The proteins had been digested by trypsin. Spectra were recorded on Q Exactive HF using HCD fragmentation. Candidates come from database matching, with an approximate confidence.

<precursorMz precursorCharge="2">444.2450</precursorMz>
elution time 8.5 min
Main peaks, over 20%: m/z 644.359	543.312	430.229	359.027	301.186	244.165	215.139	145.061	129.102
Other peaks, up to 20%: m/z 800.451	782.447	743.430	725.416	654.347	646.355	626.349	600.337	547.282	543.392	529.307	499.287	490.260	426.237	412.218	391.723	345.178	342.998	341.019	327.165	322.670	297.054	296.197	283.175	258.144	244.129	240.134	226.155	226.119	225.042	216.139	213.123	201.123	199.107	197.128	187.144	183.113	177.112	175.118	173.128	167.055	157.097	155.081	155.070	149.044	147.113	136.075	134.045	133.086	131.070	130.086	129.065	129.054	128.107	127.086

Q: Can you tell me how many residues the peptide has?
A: Residue count: 9.

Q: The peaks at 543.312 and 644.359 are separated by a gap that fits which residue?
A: For a gap of 101.047, the match is threonine (T), with residue mass 101.048.

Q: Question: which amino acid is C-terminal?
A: It is lysine (K).

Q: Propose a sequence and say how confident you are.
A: SGVTLEGPK (secure, 99%)

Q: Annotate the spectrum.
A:
y1: 147.113
y2: 244.165
y3: 301.186
y4: 430.229
y5: 543.312
y6: 644.359
y7: 743.430
y8: 800.451
b2: 145.061
b3: 244.129
b4: 345.178
y1-H2O: 129.102
y1-NH3: 130.086
y2-H2O: 226.155
y3-H2O: 283.175
y4-H2O: 412.218
y6-H2O: 626.349
y7-H2O: 725.416
y8-H2O(2+): 391.723
b3-H2O: 226.119
b4-H2O: 327.165
internal GP-CO: 127.086
internal GP: 155.081
internal GV: 157.097
internal VT-CO: 173.128
internal VT-H2O: 183.113
internal TL-CO: 187.144
internal TL-H2O: 197.128
internal VT: 201.123
internal TL: 215.139
internal GVT-H2O: 240.134
internal GVT: 258.144

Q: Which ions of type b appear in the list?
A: b2, b3 and b4.

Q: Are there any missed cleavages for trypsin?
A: It has none.